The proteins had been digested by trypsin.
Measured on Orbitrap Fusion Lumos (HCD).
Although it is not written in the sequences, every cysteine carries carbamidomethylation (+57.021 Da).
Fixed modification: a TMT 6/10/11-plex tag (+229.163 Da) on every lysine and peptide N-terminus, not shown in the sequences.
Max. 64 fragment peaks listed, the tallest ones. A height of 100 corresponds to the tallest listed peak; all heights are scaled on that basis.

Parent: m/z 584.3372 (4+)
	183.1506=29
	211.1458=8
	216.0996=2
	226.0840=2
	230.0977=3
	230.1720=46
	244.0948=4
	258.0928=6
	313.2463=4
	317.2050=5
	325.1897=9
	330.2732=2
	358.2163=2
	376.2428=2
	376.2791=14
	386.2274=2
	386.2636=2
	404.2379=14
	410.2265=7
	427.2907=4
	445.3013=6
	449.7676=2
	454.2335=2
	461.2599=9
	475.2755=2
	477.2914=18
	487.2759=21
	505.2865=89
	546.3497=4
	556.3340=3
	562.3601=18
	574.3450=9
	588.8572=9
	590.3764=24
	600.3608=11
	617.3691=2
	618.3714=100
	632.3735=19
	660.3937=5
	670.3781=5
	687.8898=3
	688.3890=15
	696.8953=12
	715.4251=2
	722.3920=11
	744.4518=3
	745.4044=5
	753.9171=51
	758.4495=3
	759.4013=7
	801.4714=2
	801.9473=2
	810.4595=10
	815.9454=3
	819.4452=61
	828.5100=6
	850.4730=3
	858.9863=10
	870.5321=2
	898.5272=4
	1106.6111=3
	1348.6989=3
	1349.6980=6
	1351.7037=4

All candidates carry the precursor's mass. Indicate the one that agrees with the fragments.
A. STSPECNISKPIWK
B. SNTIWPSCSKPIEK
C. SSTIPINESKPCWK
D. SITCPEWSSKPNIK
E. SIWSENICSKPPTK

C. Matched b and y ions per candidate: 4 for A, 3 for B, 18 for C, 2 for D and 2 for E.

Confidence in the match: 99%
Annotated peaks: [(618.3714, "b4"), (505.2865, "b3"), (819.4452, "y4"), (753.9171, "y8 2+"), (230.1720, "cleaved tag"), (183.1506, "int. IP-CO"), (590.3764, "a4"), (487.2759, "b3-H2O"), (632.3735, "y6 2+"), (562.3601, "y2"), (477.2914, "a3"), (688.3890, "int. NESK"), (376.2791, "y1"), (404.2379, "b2"), (696.8953, "y7 2+"), (600.3608, "b4-H2O"), (722.3920, "y3"), (810.4595, "y9 2+"), (858.9863, "y10 2+"), (325.1897, "int. PIN"), (574.3450, "int. ESK"), (588.8572, "y5 2+"), (211.1458, "int. IP"), (410.2265, "y4 2+"), (445.3013, "int. SK"), (258.0928, "int. PC"), (828.5100, "b6"), (317.2050, "b1"), (745.4044, "y8-NH3 2+"), (427.2907, "int. SK-H2O"), (244.0948, "int. NE"), (898.5272, "int. PINESK"), (230.0977, "int. PC-CO"), (758.4495, "b10 2+"), (687.8898, "y7-H2O 2+"), (556.3340, "int. ESK-H2O"), (850.4730, "y10-NH3 2+"), (226.0840, "int. NE-H2O"), (386.2274, "b2-H2O"), (376.2428, "a2"), (715.4251, "b5"), (454.2335, "int. PINE"), (216.0996, "int. NE-CO"), (801.9473, "y9-NH3 2+")]